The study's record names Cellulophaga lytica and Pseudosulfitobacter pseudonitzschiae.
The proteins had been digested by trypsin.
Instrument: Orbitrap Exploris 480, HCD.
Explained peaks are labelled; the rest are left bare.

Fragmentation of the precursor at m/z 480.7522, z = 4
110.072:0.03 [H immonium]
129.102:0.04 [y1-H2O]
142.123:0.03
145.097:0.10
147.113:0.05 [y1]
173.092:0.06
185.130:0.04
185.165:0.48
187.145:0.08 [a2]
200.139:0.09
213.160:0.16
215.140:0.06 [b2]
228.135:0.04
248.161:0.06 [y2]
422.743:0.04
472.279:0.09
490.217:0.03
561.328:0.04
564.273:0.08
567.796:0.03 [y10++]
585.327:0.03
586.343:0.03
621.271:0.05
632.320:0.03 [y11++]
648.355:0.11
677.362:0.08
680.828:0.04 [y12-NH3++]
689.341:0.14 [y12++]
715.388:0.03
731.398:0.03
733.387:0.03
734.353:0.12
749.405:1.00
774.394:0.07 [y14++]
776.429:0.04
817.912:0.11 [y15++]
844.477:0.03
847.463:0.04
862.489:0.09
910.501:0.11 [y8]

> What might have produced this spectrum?
  ITASGINESHPHDVTITK [0.99]
Looks chimeric with: VITSTEALK/2 at m/z 481.28, with b2 213.160, y5 561.328, y6 648.355, y7 749.405, y8 862.489